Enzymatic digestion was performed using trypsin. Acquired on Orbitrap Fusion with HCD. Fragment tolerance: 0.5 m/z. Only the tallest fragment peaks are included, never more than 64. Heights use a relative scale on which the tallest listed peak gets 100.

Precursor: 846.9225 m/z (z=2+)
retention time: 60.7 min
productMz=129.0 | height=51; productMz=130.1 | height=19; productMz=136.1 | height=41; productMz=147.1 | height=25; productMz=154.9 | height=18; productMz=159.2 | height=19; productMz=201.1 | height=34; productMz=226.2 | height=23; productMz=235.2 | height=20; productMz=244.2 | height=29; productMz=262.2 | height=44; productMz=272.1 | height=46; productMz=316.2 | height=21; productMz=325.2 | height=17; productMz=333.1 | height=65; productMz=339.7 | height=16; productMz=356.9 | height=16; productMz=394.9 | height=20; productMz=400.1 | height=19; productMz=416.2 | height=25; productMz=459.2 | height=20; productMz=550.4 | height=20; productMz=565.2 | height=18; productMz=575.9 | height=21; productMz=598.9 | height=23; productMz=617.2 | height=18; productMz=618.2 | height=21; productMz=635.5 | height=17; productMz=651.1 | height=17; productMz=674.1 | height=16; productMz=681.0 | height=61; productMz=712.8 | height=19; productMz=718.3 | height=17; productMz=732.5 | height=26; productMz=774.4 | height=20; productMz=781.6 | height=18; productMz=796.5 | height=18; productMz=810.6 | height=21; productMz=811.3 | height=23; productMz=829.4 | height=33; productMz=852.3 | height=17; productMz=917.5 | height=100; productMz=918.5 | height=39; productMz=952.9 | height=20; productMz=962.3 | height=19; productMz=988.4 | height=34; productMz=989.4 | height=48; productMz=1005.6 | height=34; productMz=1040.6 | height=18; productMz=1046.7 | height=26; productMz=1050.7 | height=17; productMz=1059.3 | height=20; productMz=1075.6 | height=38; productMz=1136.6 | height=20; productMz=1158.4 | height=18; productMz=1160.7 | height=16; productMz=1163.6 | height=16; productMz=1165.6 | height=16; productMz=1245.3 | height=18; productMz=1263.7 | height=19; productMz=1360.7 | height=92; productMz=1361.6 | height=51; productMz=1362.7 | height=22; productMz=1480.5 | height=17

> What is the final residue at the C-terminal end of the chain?
Arginine, symbol R.

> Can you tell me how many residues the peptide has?
Residue count: 17.

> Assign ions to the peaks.
917.5 y9
1360.7 y14
333.1 y3 or b3
681.0 y14^2
1361.6 y14 isotope
262.2 b2
918.5 y9 isotope
1075.6 y11
988.4 y10
244.2 b2-18
316.2 b3-17 or y3-17
618.2 b6
459.2 a5 or y9^2
1263.7 y13

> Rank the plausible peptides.
NFAPGMSAPSSISLGTR (confident)

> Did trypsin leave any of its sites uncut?
No.

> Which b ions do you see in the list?
b2 and b6.

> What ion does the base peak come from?
m/z 917.5 is due to y9, that is, the last 9 residues (PSSISLGTR), charge 1+.

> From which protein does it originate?
Spindle assembly abnormal protein 6 homolog (sas6, Q6NRG6), residues 550 to 566; the same sequence is also encoded elsewhere (other genes: 2).